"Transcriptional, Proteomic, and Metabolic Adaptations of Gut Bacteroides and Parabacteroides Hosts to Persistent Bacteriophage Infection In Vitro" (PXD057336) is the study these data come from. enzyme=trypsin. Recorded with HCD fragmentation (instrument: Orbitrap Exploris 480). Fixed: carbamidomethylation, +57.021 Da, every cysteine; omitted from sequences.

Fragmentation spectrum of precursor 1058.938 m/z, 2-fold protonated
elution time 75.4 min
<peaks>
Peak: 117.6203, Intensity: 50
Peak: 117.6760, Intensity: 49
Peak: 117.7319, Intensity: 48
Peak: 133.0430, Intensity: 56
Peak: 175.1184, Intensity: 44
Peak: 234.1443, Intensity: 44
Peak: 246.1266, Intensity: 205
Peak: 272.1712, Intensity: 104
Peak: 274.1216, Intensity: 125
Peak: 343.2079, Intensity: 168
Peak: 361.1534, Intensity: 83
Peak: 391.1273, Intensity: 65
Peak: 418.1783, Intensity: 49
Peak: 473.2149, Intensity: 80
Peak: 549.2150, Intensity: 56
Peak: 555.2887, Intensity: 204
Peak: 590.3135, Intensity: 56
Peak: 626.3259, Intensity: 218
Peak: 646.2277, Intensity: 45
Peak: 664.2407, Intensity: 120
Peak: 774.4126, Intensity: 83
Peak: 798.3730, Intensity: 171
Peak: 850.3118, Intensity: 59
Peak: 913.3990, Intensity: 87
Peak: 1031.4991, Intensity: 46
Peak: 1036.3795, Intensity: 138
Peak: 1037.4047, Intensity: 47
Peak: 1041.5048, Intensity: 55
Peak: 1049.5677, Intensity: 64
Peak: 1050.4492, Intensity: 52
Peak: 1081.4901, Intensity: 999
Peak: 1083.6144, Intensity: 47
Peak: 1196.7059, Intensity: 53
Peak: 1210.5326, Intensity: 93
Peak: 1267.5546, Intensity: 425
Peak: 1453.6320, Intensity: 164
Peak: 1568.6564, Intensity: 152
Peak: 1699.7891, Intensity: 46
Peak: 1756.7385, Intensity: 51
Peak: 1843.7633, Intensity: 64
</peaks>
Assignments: 133.0430 = a1 | 175.1184 = y1 | 246.1266 = a2 | 272.1712 = y2 | 274.1216 = b2 | 343.2079 = y3 | 361.1534 = b3 | 391.1273 = internal-SGMD | 418.1783 = b4 | 549.2150 = b5 | 555.2887 = y5 | 626.3259 = y6 | 646.2277 = b6-H2O | 664.2407 = b6 | 798.3730 = y8 | 913.3990 = y9 | 1036.3795 = b9 | 1081.4901 = y11 | 1210.5326 = y12 | 1267.5546 = y13 | 1453.6320 = y14 | 1568.6564 = y15 | 1843.7633 = y18
First choice: CLSGMDWGEPADGDAPDAPR - 0.99
PTMs: only the fixed ones
Formula: C87H129N25O33S2
Theoretical neutral mass: 2115.8626 Da
Matched intensity: 80%
Cleavages seen: 15 of 19
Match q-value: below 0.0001
Protein's organism: Bacteroides intestinalis
Precursor neutral mass: 2115.861 Da